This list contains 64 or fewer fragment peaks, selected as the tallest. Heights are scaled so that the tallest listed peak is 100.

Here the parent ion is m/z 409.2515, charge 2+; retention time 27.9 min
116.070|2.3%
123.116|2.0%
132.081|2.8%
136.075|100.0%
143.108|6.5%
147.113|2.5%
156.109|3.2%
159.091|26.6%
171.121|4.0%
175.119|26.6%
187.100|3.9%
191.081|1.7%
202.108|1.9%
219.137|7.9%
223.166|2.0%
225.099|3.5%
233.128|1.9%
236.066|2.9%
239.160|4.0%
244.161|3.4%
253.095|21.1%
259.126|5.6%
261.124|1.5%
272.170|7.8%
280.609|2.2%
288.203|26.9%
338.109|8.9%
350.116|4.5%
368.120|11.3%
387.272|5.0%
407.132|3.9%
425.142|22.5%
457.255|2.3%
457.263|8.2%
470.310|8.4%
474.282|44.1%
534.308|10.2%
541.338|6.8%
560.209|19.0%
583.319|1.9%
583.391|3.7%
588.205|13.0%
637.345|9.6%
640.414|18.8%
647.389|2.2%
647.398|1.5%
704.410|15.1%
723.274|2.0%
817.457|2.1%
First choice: LGIM[+15.9949]VIR
Reliability: very strong
Modified residues: oxidation on M4; Elemental formula: C36H68N10O9S; Explained intensity: 23%; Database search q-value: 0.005; Precursor neutral mass: 816.488 Da; Residues whose order the peaks leave open: none
Matched peaks: 175.119 y1 +R, 288.203 y2 +I, 387.272 y3 +V, 534.308 y4 +M[+15.9949], 647.389 y5 +I, 704.410 y6 +G, 470.310 y4-CH4SO, 583.391 y5-CH4SO, 640.414 y6-CH4SO

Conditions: Digestion of the proteins employed trypsin.